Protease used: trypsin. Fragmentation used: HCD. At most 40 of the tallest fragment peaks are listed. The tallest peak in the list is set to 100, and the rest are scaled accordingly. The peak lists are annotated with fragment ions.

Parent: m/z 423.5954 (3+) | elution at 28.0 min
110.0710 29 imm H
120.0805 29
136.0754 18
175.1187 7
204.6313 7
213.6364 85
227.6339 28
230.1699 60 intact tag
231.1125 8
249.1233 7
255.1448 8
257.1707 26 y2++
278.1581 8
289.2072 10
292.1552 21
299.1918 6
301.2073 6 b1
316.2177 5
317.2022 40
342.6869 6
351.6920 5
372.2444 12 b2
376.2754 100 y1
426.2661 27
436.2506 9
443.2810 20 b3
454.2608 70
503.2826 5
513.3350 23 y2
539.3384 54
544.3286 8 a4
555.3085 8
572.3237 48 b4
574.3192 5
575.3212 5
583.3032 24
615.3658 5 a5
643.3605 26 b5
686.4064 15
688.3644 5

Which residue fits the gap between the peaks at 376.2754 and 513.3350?
Delta = 137.0596; match: histidine (H) (residue mass 137.0589).

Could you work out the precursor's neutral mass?
Take the m/z, subtract 1.00728, multiply what remains by 3, and you get 1267.764 Da.

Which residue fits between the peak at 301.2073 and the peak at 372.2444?
The step is 71.0371; alanine (A) has residue mass 71.0371 and matches it.

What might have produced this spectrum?
[+229.1629]-AAAEALHK[+229.1629] (prob. 99%)

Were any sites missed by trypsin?
It has none.

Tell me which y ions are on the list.
y1 and y2.